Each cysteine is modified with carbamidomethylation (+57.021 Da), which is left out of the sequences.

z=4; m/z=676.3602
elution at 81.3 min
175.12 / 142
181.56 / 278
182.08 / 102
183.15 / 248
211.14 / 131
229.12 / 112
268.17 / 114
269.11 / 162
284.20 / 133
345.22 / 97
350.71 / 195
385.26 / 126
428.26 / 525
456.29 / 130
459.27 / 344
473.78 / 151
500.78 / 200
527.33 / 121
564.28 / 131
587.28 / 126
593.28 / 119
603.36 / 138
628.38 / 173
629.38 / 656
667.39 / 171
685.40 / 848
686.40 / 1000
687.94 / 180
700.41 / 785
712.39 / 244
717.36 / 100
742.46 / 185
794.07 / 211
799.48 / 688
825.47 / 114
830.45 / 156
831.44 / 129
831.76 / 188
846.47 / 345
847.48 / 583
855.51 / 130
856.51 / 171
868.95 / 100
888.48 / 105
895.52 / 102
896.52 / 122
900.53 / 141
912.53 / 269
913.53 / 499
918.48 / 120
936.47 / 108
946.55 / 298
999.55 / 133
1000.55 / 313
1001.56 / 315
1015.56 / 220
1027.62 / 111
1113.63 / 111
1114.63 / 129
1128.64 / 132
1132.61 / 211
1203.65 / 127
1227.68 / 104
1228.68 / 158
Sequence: IPIGYWHVEDGK[+42.0106]HLDSLPFAPLR - 99%
Mods: acetylation on K12
Formula: C128H188N32O33
Precursor mass error: +3.7 ppm
Intensity explained: 20%
Bonds covered: 10 of 22
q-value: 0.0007
Protein match: Uncharacterized glycosyl hydrolase YBR056W (YBR056W, P38081)
Position in protein: 125-147
Precursor neutral mass: 2701.412 Da
What each peak is: 175.12 (y1); 385.26 (y3); 456.29 (y4); 603.36 (y5); 700.41 (y6); 350.71 (y6++); 900.53 (y8); 1015.56 (y9); 1128.64 (y10); 868.95 (y15++); 211.14 (b2); 712.39 (b6-H2O); 936.47 (b16-H2O++); 183.15 (a2); 268.17 (int. PIG)

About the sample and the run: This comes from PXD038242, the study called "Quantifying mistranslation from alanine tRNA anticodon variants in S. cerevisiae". Taxonomy: Saccharomyces cerevisiae. Sample conditions: material: cells; medium: medium lacking leucine and uracil. Proteins were cut into peptides with trypsin. Instrument: Orbitrap Eclipse (fragmentation by HCD).